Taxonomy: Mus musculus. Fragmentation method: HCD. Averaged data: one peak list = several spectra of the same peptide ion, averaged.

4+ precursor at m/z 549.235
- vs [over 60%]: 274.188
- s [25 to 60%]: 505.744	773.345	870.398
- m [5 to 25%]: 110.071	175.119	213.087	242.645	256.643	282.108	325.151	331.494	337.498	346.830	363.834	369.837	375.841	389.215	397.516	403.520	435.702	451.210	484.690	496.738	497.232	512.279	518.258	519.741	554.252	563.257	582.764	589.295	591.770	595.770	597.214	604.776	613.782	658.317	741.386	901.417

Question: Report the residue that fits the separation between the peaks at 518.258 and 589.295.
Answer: The separation is 71.037, consistent with alanine (A) at residue mass 71.037.

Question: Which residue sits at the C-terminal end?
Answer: Arginine, written R.

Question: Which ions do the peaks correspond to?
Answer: y1 +R 175.119; y2 +V 274.188; y3 +D 389.215; y4 +E 518.258; y5 +A 589.295; y8++ +PDS(+79.97) 484.690; b3 +(+144.10)-VMH 512.279; b3++ 256.643; b5 +TQ 741.386; b6 +C(+57.02) 901.417; b6++ 451.210; b7++ +H 519.741; b7+++ 346.830; b8++ +S 563.257; b8+++ 375.841; b9++ +T 613.782; y6-H3PO4 658.317; y7-H3PO4 773.345; y8-H3PO4 870.398; y8-H3PO4++ 435.702; b8-H2O++ 554.252; b9-H2O++ 604.776; PD internal 213.087; immonium H 110.071

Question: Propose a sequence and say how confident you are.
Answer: (+144.10)-VMHTQC(+57.02)HSTPDS(+79.97)AEDVR
Confidence: 99%
Also possible: nothing close

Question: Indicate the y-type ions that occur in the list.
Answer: y1, y2, y3, y4, y5 and y8.